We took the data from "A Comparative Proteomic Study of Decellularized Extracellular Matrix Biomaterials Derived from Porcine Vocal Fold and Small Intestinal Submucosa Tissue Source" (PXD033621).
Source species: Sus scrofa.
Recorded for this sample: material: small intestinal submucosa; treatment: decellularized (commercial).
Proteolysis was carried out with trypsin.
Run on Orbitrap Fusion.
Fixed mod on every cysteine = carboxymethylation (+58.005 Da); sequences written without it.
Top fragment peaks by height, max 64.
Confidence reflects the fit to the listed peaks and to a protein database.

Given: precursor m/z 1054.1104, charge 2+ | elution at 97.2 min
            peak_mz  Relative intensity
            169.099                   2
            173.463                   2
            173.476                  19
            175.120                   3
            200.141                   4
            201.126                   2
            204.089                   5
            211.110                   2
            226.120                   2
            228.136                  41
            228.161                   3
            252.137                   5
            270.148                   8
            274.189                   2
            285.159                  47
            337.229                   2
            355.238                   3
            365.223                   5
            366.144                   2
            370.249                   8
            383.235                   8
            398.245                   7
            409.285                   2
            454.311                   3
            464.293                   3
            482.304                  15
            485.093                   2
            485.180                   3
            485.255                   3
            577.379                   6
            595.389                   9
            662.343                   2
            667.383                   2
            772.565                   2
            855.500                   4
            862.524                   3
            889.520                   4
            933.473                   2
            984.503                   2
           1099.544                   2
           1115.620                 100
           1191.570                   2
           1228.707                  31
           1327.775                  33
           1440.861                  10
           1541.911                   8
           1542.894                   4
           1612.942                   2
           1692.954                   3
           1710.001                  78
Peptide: NLGIPATIVLPESTSLQVVR [near certain]
Theoretical neutral mass: 2106.2049 Da
Explained intensity: 85%
Measured neutral mass: 2106.206 Da
Residues whose order the peaks leave open: N1-L2, P11-E12, S13-V18
Peak assignments: 1115.620 = y10, 1710.001 = y16, 285.159 = b3, 228.136 = b2, 1327.775 = y12, 1228.707 = y11, 482.304 = PATIV internal, 1440.861 = y13, 595.389 = PATIVL internal, 370.249 = a4, 1541.911 = y14, 270.148 = PAT internal, 383.235 = IPAT internal, 398.245 = b4, 252.137 = PAT-H2O internal, 200.141 = a2, 855.500 = y16 2+, 889.520 = y8, 1692.954 = y16-NH3, 862.524 = b9-NH3, 175.120 = y1, 169.099 = PA internal, 201.126 = SL internal, 1612.942 = y15, 211.110 = b2-NH3, 667.383 = b7, 274.189 = y2